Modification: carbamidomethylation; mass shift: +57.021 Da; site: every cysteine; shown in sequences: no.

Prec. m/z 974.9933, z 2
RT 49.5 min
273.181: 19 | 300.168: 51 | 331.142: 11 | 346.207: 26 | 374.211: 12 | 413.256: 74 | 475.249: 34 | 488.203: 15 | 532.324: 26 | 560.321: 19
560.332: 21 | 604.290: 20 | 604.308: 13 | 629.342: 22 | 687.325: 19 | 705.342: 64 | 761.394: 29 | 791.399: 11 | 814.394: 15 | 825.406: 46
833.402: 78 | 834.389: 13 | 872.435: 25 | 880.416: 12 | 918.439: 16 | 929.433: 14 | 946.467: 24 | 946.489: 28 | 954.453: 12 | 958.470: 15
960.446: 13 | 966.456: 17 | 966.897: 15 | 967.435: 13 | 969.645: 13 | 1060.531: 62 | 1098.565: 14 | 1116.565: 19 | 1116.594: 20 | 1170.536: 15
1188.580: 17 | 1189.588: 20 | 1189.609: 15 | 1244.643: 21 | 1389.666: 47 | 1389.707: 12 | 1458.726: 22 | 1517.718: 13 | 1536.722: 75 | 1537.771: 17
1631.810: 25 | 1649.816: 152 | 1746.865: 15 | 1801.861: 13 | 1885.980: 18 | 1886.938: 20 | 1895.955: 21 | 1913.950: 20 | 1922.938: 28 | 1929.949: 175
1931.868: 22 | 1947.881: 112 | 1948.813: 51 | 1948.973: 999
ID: WLLFSNQNIQTEEQAK
Confidence: 99%
Formula: C87H133N23O28 | Monoisotopic mass: 1947.9690 Da | Precursor error: +1.5 ppm | Share of listed intensity explained: 69% | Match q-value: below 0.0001 | Precursor neutral mass: 1947.972 Da | Stretches of unproven order: W1-L2, S5-N6, Q14-K16
Peak identities: 346.21 -> y3; 475.25 -> y4; 604.29 -> y5; 705.34 -> y6; 833.40 -> y7; 946.49 -> y8; 1060.53 -> y9; 1188.58 -> y10; 1389.67 -> y12; 1536.72 -> y13; 1649.82 -> y14; 825.41 -> y14^2+; 300.17 -> b2; 413.26 -> b3; 560.32 -> b4; 761.39 -> b6; 1116.59 -> b9; 1244.64 -> b10; 687.33 -> y6-H2O; 1631.81 -> y14-H2O; 629.34 -> b5-H2O; 872.44 -> b7-NH3; 1098.57 -> b9-H2O; 532.32 -> a4; 1948.97 -> precursor; 1189.59 -> y10 M+1

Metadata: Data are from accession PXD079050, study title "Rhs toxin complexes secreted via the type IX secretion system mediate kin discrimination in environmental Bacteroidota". organism=Chryseobacterium nematophagum. Recorded for this sample: material: culture supernatant (secreted proteins); time: overnight culture; extract: TCA precipitation. Peptides were produced with trypsin as the protease. Tandem mass spectra were obtained on timsTOF HT.